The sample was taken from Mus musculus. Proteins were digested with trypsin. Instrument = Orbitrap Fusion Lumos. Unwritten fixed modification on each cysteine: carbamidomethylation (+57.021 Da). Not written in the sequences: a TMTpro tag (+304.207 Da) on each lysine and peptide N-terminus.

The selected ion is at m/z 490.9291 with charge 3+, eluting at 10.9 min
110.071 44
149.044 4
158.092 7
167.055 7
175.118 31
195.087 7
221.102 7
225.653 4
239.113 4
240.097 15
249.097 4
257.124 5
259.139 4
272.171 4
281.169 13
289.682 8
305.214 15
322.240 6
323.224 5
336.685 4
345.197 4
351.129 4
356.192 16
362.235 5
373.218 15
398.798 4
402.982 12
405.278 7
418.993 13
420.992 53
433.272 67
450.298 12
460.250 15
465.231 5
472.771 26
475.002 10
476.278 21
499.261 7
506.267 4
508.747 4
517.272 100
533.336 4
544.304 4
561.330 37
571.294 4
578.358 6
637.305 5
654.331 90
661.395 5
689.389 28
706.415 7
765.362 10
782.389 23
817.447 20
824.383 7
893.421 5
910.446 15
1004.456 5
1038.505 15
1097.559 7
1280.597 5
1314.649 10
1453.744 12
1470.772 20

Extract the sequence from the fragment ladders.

From precursor m/z 490.9291 and charge 3+, the neutral mass comes to 1469.765 Da.

Here is the y series, read from the C-terminus and starting from water plus a proton (19.018):
y1 175.118: +156.100 = R
y3 373.218: +198.100 = a gap that fits P + T (order open)
y4 460.250: +87.032 = S
y5 517.272: +57.022 = G
y6 654.331: +137.059 = H
y7 782.389: +128.058 = Q
y8 910.446: +128.057 = Q
y9 1038.505: +128.059 = Q
Taking the last y ion from MH+ leaves 432.27 = Q with the terminal +304.21

b series read N-terminus first; origin at a proton (1.007):
b1 433.272: +432.265 = Q with the terminal +304.21
b2 561.330: +128.058 = Q
b3 689.389: +128.059 = Q
b4 817.447: +128.058 = Q

So far the sequence reads QQQQHGS{198.100}R, with masses in place of the unread parts.

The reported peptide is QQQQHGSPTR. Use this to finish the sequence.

198.100 Da is PT, whose residues add up to 198.100.
The whole peptide comes to 1469.766 Da, against 1469.765 measured.

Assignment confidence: very strong, 99%
Matched peaks: 110.071 = H immonium; 158.092 = y1-17; 175.118 = y1; 195.087 = HG internal; 257.124 = QQ internal; 259.139 = y5(2+); 305.214 = whole tag; 356.192 = y3-17; 373.218 = y3; 405.278 = a1; 433.272 = b1; 460.250 = y4; 499.261 = y5-18; 506.267 = b6(2+); 517.272 = y5; 533.336 = a2; 544.304 = b2-17; 561.330 = b2; 637.305 = y6-17; 654.331 = y6; 661.395 = a3; 689.389 = b3; 765.362 = y7-17; 782.389 = y7; 817.447 = b4; 893.421 = y8-17; 910.446 = y8; 1038.505 = y9; 1470.772 = precursor